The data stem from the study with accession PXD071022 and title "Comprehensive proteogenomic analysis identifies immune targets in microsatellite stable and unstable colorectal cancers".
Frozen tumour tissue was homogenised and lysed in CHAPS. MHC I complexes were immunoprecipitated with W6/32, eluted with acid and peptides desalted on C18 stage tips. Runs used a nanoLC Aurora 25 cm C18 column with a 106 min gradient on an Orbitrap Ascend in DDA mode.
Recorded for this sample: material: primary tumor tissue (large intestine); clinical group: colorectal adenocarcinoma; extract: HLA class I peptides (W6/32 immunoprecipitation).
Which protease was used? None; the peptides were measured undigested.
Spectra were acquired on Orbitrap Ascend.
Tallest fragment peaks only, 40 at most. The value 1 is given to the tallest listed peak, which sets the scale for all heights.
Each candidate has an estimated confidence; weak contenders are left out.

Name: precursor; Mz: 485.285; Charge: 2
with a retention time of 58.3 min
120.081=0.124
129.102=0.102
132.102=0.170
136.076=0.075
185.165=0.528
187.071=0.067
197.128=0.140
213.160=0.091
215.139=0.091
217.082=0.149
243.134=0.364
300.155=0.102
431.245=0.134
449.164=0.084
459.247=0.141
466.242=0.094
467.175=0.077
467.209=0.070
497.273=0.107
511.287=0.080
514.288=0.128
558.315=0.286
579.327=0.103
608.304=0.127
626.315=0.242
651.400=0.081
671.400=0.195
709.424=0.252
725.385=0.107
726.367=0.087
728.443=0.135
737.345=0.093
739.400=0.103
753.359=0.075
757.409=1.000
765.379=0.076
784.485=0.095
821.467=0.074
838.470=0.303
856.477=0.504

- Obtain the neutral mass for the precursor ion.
  968.555 Da, from (m/z − 1.00728) × 2.

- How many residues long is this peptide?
  The peptide has 9 residues.

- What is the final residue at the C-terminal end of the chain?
  That is leucine or isoleucine (L/I).

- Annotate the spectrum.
  132.102: y1 +L
514.288: y5
757.409: y7 +DK
856.477: y8 +V
213.160: b2 +IV
709.424: b7
838.470: b8 +E
243.134: y2-H2O
739.400: y7-H2O
185.165: a2
197.128: internal PV

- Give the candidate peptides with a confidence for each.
  1. IVDKGPVEL (confidence 99%)

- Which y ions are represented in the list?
  y1, y5, y7 and y8.

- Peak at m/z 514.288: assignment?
  The ion y5 gives the peak at m/z 514.288; it corresponds to the last 5 residues (GPVEL), charge 1+.

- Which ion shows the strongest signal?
  You are looking at y7 at m/z 757.409, which corresponds to the last 7 residues (DKGPVEL), charge 1+.

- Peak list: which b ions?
  b2, b7 and b8.